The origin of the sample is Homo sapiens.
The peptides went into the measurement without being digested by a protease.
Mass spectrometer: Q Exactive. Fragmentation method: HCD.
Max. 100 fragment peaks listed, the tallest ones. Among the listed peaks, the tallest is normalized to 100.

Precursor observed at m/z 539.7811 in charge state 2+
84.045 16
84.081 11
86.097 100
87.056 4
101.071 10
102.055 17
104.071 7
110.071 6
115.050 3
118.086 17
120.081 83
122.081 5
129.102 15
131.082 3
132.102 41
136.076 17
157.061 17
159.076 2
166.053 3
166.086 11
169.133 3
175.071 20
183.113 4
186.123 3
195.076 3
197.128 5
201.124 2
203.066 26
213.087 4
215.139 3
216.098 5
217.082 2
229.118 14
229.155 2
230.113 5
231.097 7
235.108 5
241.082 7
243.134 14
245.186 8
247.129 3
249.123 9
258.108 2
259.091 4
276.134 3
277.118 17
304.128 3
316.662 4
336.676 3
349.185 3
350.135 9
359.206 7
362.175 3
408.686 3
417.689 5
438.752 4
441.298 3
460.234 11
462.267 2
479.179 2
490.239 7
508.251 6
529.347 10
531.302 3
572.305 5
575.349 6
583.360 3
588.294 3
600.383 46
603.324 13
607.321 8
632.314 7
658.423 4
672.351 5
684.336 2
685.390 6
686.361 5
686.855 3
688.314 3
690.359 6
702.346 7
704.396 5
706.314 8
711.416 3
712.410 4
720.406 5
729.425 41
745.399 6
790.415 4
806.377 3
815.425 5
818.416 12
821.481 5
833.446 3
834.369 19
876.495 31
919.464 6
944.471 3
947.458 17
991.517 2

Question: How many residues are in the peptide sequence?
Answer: It contains 9 residues.

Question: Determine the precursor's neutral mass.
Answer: Result 1077.548 Da; calc: (m/z − 1.00728) × 2.

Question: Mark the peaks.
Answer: Imm-E-H2O (84.045) | Imm-L/I (86.097) | Imm-Q (101.071) | Imm-E (102.055) | Imm-F (120.081) | y1 (132.102) | a2 (175.071) | b2 (203.066) | y2 (245.186) | int. FE-CO (249.123) | int. FE (277.118) | b3 (350.135) | b7-H2O^2 (408.686) | b7^2 (417.689) | y7^2 (438.752) | b4 (479.179) | y4 (529.347) | y5-NH3 (583.360) | y5 (600.383) | b6 (706.314) | y6-H2O (711.416) | y6 (729.425) | a7 (806.377) | b7 (834.369) | y7 (876.495) | a8 (919.464) | b8 (947.458) | y8 (991.517)

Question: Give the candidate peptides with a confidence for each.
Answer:
1) SDFEARQLL	almost certain, 99%

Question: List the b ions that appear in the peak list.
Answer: b2, b3, b4, b6, b7 and b8.